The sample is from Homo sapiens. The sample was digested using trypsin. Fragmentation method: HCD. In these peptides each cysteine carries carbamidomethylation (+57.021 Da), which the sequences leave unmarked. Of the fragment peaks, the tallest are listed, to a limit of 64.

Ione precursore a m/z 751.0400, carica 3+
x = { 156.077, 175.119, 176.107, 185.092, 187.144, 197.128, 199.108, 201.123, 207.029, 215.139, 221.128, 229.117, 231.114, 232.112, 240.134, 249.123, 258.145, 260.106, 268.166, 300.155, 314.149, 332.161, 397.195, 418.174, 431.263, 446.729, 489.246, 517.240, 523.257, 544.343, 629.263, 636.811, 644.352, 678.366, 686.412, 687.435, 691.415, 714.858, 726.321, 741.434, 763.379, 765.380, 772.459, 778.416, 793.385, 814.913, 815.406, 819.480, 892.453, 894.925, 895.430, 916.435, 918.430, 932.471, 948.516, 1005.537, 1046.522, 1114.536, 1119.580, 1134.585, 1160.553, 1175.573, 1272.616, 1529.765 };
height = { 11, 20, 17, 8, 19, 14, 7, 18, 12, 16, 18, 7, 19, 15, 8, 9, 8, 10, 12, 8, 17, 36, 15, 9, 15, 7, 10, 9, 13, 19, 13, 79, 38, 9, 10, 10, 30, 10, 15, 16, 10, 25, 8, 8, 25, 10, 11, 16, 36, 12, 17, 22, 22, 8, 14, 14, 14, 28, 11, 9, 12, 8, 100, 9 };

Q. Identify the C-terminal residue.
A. Residue: arginine (R).

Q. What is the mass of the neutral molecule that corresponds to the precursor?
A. That works out to 2250.098 Da: (m/z − 1.00728) × 3.

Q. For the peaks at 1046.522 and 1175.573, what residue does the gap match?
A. For a gap of 129.051, the match is glutamate (E), with residue mass 129.043.

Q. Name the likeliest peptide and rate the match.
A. FTTLCVTGVPENCKPWSVR
ID confidence: firm

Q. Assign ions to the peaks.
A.
mz,ion
1272.616,y10
636.811,y10^2+
644.352,y5
332.161,b3-H2O
765.380,y13^2+
175.119,y1
231.114,b2-H2O
221.128,a2
895.430,y15^2+ isotope
726.321,int. PENCKP
1046.522,y8
894.925,y15^2+
814.913,y14^2+
714.858,y12^2+
418.174,int. CVTG
1529.765,y13
249.123,b2
932.471,y7
1175.573,y9
258.145,int. VTG
240.134,int. VTG-H2O

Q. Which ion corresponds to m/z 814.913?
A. What appears at m/z 814.913 is y14^2+, namely the last 14 residues (VTGVPENCKPWSVR), charge 2+.

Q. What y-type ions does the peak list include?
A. y1, y5, y7, y8, y9, y10, y12, y13, y14 and y15.

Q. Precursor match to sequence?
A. The theoretical m/z is 751.0381, which gives an error of +2.5 ppm.

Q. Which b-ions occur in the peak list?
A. b2.